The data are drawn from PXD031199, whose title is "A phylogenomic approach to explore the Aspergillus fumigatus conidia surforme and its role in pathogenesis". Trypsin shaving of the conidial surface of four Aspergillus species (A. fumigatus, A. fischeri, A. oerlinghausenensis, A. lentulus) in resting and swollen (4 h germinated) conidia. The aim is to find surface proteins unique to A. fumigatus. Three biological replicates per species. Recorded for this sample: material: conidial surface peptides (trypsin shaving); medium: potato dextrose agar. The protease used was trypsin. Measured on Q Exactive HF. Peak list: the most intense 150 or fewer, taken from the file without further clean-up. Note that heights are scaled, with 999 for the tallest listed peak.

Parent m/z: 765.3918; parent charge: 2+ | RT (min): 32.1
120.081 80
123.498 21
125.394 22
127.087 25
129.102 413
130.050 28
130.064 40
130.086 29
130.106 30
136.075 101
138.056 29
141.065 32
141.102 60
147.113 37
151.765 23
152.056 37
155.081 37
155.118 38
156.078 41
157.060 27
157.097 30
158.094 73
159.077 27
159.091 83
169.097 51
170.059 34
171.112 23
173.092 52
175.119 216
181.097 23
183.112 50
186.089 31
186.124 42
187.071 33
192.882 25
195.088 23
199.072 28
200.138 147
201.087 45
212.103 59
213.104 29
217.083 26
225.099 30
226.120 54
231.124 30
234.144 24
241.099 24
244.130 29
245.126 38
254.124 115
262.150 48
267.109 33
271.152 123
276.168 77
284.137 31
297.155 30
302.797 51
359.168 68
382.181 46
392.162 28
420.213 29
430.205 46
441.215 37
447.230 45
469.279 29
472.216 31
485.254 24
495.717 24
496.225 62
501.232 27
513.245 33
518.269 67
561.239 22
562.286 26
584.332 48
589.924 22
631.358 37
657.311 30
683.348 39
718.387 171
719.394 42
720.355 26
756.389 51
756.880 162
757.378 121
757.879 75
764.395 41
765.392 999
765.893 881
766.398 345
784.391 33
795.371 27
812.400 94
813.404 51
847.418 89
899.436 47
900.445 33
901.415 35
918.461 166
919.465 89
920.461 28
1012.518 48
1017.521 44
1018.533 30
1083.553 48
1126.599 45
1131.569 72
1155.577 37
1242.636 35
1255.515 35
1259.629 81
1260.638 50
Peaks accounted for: 175.119: y1+ +R | 262.150: y2+ +S | 447.230: y4+ +AN | 518.269: y5+ +A | 631.358: y6+ +L | 718.387: y7+ +S | 847.418: y8+ +E | 918.461: y9+ +A | 1017.521: y10+ +V | 1131.569: y11+ +N | 1259.629: y12+ +Q | 271.152: b2+ +NR | 513.245: b4+ +QN | 683.348: b6+ +VA | 812.400: b7+ +E | 899.436: b8+ +S | 1012.518: b9+ +L | 1083.553: b10+ +A | 158.094: y1-NH3+ | 245.126: y2-NH3+ | 359.168: y3-NH3+ | 430.205: y4-NH3+ | 501.232: y5-NH3+ | 254.124: b2-NH3+ | 382.181: b3-NH3+ | 496.225: b4-NH3+ | 795.371: b7-NH3+ | 441.215: b8-H2O++ | 485.254: a4+ | 756.389: precursor-H2O++ | 756.880: precursor-NH3++ | 765.392: precursor++ | 171.112: internal-VA | 173.092: internal-AE-CO | 186.089: internal-AN | 199.072: internal-ES-H2O | 201.087: internal-AE | 217.083: internal-ES | 719.394: y7+ M+1 | 757.378: precursor-NH3++ M+1 | 757.879: precursor-NH3++ M+2 | 765.893: precursor++ M+1 | 766.398: precursor++ M+2 | 813.404: b7+ M+1 | 900.445: b8+ M+1 | 919.465: y9+ M+1 | 920.461: y9+ M+2 | 1018.533: y10+ M+1 | 1260.638: y12+ M+1
What it could be: {"NRQNVAESLAANSR": "near certain"}
Modifications: none | Monoisotopic mass: 1528.7706 Da